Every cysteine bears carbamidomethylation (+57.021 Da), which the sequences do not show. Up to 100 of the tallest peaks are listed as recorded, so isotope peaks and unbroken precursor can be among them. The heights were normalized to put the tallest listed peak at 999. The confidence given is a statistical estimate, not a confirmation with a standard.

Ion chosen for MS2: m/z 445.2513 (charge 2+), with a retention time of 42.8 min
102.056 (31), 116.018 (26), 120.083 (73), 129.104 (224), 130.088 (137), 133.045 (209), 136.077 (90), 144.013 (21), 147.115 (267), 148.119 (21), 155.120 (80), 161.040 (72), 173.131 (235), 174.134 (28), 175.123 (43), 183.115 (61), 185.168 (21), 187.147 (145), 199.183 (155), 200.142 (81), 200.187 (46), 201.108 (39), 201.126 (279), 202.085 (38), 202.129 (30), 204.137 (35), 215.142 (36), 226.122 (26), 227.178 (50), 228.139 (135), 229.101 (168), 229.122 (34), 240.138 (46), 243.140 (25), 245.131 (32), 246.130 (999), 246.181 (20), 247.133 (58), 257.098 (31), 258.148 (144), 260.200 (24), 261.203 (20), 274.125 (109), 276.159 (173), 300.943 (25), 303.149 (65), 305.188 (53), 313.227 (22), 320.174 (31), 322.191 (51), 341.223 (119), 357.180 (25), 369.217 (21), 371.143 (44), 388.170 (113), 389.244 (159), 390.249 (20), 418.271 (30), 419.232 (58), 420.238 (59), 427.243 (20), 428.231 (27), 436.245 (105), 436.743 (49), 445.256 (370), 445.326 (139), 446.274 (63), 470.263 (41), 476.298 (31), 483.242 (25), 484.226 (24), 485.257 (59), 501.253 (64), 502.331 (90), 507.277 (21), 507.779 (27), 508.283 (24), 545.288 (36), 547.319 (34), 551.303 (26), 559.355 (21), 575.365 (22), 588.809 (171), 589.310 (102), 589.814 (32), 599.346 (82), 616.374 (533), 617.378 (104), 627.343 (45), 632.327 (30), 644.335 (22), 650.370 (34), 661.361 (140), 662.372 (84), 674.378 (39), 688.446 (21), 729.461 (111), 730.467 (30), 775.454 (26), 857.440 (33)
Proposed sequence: CINLLEK, probability 99%
Calculated mass: 888.4739 Da
Error: +15.9 ppm
Backbone bonds with an ion: 6 of 6
Organism: Carnobacterium maltaromaticum
Order taken from the database: none
Ions assigned:
102.056 → Imm-E
129.104 → y_1-H2O
130.088 → y_1-NH3
133.045 → a_1
147.115 → y_1
148.119 → y_1 13C
199.183 → int. LL-CO
200.142 → int. IN-CO
200.187 → int. LL-CO 13C
227.178 → int. LL
228.139 → int. IN
246.130 → a_2
247.133 → a_2 13C
258.148 → y_2-H2O
274.125 → b_2
276.159 → y_2
341.223 → int. INL
371.143 → b_3-NH3
388.170 → b_3
389.244 → y_3
390.249 → y_3 13C
436.245 → parent-H2O(2+)
436.743 → parent-H2O(2+) 13C
483.242 → b_4-H2O
484.226 → b_4-NH3
501.253 → b_4
502.331 → y_4
599.346 → y_5-NH3
616.374 → y_5
617.378 → y_5 13C
729.461 → y_6
730.467 → y_6 13C

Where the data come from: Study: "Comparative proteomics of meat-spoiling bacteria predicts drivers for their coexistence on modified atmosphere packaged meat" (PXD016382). Sample details: material: bacterial cells; medium: meat simulation medium; time: exponential growth phase. Proteins were cut into peptides with trypsin. Instrument: Q Exactive HF-X; fragmentation: HCD.